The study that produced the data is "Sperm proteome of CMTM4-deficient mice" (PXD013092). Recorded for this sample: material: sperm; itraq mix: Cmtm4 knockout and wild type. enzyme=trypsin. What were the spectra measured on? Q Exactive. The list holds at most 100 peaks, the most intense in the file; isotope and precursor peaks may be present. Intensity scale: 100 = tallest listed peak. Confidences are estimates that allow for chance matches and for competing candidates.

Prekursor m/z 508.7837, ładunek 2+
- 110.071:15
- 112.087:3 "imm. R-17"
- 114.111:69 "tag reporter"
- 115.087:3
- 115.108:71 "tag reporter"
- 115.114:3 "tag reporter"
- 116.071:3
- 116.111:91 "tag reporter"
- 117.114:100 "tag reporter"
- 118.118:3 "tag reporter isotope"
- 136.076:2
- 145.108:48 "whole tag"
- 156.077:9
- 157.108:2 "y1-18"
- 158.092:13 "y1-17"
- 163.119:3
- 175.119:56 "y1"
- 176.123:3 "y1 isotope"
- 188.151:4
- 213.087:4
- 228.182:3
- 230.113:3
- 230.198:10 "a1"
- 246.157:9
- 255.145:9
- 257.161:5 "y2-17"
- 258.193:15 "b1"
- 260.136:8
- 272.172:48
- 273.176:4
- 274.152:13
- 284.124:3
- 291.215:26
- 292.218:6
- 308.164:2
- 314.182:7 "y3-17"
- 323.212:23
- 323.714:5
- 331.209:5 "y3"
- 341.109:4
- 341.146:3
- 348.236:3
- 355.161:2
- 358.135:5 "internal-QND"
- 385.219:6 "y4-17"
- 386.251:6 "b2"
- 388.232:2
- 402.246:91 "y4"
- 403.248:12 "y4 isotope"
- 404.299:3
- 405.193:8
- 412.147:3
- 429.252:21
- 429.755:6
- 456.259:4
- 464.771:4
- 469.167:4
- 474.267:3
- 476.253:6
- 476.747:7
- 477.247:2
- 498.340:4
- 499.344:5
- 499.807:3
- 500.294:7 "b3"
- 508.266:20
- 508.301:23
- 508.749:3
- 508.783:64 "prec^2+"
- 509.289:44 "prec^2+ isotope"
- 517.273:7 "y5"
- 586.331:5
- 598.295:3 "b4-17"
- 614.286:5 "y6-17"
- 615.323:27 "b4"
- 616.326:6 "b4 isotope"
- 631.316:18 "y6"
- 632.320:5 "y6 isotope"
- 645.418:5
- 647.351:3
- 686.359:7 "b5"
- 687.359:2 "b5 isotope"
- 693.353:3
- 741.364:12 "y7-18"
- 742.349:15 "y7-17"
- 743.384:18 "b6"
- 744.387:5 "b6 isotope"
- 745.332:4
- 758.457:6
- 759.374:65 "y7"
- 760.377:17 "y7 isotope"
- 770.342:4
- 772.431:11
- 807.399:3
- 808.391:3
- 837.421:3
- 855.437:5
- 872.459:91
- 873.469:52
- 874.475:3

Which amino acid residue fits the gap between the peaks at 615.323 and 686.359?
The residue mass of alanine (A) is 71.037, which matches the gap of 71.036.

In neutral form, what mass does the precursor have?
Subtract 1.00728 from the m/z and multiply the result by 2: 1015.553 Da.

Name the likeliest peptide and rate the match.
(itraq4)-IQNDAGVR
P(correct): 0.99

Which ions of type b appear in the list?
b1, b2, b3, b4, b5 and b6.

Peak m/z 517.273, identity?
Peak m/z 517.273 -> y5: the last 5 residues (DAGVR), charge 1+.

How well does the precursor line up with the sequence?
The error is -0.4 ppm relative to the theoretical m/z of 508.7839.

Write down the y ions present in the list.
y1, y3, y4, y5, y6 and y7.